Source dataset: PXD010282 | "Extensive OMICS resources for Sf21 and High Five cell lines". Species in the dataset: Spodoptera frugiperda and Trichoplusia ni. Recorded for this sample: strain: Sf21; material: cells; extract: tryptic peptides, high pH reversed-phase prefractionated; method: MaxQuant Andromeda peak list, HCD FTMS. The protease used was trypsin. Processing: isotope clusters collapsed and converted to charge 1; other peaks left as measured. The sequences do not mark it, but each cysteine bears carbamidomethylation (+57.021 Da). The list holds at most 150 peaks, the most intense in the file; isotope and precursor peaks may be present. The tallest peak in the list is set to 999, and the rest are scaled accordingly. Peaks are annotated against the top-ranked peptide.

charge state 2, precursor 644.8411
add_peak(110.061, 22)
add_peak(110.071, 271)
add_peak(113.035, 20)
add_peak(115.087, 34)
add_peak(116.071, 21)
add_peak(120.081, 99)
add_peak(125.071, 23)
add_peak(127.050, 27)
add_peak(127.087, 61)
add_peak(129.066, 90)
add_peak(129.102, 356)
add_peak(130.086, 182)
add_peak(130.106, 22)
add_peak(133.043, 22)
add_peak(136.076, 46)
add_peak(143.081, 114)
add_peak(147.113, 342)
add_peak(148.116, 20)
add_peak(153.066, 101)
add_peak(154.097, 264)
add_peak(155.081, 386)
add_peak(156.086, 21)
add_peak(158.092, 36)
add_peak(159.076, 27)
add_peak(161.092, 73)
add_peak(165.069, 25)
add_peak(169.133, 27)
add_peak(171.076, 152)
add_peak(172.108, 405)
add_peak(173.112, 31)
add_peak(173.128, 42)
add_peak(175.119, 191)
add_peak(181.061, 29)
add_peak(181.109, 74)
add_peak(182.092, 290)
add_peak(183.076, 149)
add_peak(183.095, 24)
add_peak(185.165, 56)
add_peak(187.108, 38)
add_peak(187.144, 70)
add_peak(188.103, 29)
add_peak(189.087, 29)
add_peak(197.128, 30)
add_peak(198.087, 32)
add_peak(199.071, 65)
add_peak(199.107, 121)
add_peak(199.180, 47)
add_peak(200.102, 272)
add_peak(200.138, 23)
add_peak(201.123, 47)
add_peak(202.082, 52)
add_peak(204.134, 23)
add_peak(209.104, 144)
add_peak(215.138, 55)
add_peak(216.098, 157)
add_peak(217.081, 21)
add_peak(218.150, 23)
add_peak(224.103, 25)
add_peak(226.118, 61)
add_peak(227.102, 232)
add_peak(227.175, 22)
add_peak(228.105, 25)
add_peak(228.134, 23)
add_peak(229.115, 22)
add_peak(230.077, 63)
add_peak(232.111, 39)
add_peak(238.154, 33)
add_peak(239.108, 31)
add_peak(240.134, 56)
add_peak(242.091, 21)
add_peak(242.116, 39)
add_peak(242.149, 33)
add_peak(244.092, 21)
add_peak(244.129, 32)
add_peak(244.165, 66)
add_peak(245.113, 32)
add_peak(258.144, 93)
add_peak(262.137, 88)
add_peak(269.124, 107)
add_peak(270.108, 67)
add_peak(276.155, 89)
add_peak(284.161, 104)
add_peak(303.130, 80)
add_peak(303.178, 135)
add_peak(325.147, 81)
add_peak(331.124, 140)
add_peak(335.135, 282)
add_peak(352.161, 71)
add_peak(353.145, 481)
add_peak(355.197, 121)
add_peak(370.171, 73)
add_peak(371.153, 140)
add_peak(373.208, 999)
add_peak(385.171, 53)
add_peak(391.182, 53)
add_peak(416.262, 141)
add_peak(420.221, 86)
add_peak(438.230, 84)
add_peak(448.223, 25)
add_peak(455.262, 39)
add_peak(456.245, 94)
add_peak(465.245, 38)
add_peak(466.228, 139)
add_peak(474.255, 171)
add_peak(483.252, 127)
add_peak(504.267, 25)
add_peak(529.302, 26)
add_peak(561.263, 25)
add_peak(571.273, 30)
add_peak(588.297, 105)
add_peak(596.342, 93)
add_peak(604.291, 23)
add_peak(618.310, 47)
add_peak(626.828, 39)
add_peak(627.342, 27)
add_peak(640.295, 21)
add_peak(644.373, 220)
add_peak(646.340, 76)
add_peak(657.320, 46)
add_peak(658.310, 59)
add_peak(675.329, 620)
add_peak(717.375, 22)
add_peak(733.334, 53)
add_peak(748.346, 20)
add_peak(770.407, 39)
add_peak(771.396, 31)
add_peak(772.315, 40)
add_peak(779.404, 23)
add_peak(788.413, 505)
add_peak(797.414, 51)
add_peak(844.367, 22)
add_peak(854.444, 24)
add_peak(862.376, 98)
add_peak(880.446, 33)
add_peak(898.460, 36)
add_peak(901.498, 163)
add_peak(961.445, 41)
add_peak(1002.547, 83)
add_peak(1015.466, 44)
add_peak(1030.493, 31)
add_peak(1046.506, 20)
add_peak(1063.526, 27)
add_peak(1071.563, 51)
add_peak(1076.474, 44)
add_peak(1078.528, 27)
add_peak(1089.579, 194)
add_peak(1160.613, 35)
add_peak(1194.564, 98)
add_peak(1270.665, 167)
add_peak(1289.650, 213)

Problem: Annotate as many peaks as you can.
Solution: 373.208 -> y3 | 675.329 -> y6 | 788.413 -> y7 | 172.108 -> a2 | 129.102 -> y1-18 | 147.113 -> y1 | 182.092 -> b2-18 | 200.102 -> b2 | 227.102 -> int. PE | 1089.579 -> y10 | 130.086 -> y1-17 | 474.255 -> y4 | 901.498 -> y8 | 216.098 -> int. NT | 171.076 -> int. ST-18 | 183.076 -> b2-17 | 371.153 -> b4-17 | 483.252 -> b5-18 | 199.107 -> int. TP | 355.197 -> y3-18 | 269.124 -> b3-18 | 588.297 -> y5 | 456.245 -> y4-18 | 258.144 -> y2-18 | 596.342 -> b6-18 | 276.155 -> y2 | 1002.547 -> y9 | 303.130 -> int. SNT | 370.171 -> b4-18 | 161.092 -> int. ST-28 | 187.144 -> int. TL-28 | 270.108 -> b3-17 | 658.310 -> y6-17 | 215.138 -> int. TL | 202.082 -> int. SN | 797.414 -> b8-18 | 1071.563 -> y10-18 | 199.180 -> int. LI-28 | 201.123 -> int. IS | 657.320 -> y6-18 | 173.128 -> int. IS-28 | 770.407 -> y7-18 | 898.460 -> b9-18 | 1160.613 -> y11 | 198.087 -> int. NT-18 | 173.112 -> a2 13C | 197.128 -> int. TL-18 | 571.273 -> y5-17 | 189.087 -> int. ST | 188.103 -> int. NT-28 | 159.076 -> int. AS | 228.105 -> int. PE 13C | 183.095 -> b2-18 13C | 130.106 -> y1-18 13C | 227.175 -> int. LI | 148.116 -> y1 13C

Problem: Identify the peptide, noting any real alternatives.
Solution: QASTLISNTPEK (firm)

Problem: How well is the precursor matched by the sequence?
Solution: m/z (calc) = 644.8408; error = +0.5 ppm.

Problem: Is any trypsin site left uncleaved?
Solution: Count: 0.